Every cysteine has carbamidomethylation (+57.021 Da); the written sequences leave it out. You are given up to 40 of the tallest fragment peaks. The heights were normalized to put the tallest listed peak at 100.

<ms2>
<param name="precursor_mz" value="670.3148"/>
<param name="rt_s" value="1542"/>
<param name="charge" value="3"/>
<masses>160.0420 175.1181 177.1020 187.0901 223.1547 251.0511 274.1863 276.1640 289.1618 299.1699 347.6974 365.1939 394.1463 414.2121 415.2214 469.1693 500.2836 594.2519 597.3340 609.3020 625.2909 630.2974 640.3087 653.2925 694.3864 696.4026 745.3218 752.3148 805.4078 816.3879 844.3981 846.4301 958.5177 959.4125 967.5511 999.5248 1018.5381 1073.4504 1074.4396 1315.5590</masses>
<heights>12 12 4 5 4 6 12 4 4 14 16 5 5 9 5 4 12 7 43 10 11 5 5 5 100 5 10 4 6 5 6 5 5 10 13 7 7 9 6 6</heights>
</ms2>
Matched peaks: 175.1181: y1 +R, 274.1863: y2 +V, 500.2836: y4 +PE, 597.3340: y5 +P, 299.1699: y5(2+), 694.3864: y6 +P, 347.6974: y6(2+), 414.2121: b3 +YLH, 630.2974: b5 +SE, 745.3218: b6 +D, 844.3981: b7 +V, 959.4125: b8 +D, 1073.4504: b9 +N, 594.2519: b10(2+) +N, 1315.5590: b11 +Q, 805.4078: y7-NH3, 816.3879: a7, 469.1693: int HSED
Top candidate: YLHSEDVDNNQPPPEVR (99%)
PTMs: none | Molecular formula: C86H129N25O31 | Intensity explained: 68% | Backbone bonds with an ion: 12 of 16 | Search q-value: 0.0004 | Residues whose order the peaks leave open: Y1-H3, S4-E5, P14-E15

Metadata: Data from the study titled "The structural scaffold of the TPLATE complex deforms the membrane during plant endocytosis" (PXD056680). The sample analysed here came from Arabidopsis thaliana. Proteins were subjected to digestion with trypsin.